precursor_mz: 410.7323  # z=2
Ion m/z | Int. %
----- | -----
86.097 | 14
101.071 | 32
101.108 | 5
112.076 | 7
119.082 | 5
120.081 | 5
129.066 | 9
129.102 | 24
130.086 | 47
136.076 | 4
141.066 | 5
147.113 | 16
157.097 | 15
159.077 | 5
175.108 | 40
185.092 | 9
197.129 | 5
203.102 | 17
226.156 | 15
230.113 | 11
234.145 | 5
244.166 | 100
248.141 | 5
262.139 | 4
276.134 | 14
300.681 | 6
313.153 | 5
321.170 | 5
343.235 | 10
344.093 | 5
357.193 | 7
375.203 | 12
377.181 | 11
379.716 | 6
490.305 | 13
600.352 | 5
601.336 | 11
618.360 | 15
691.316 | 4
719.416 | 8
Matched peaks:
- 101.071: imm Q
- 101.108: imm K
- 120.081: imm F
- 129.102: y1-18
- 130.086: y1-17
- 147.113: y1
- 175.108: a2
- 185.092: b2-18
- 197.129: internal-VP
- 203.102: b2
- 226.156: y2-18
- 230.113: internal-TQ
- 244.166: y2
- 248.141: internal-QF-28
- 276.134: internal-QF
- 313.153: b3-18
- 343.235: y3
- 375.203: internal-QFV
- 377.181: internal-TQF
- 490.305: y4
- 601.336: y5-17
- 618.360: y5
- 719.416: y6
Sequences that fit:
  TTQFVPK (confidence 99%)
Mods: none
Chemical formula: C38H61N9O11
Theoretical neutral mass: 819.4491 Da
Error: +1.2 ppm
Share of listed intensity explained: 79%
Cleavages seen: 6 of 6
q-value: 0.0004
Neutral mass: 819.450 Da
Order not fixed by the main ion series: none

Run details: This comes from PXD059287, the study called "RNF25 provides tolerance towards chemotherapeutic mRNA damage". Sample origin: Homo sapiens. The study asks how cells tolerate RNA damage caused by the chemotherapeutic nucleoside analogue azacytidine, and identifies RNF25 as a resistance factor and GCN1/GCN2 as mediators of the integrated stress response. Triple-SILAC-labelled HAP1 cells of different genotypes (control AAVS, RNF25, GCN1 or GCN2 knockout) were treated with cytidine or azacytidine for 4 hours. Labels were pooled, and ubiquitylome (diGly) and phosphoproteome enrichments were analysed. The sample: strain: HAP1; material: cells; dose: 5 µM; time: 4 hours; extract: diGly (ubiquitin remnant) peptide enrichment. Digestion enzyme: trypsin. Spectra from Q Exactive Plus, fragmentation method HCD.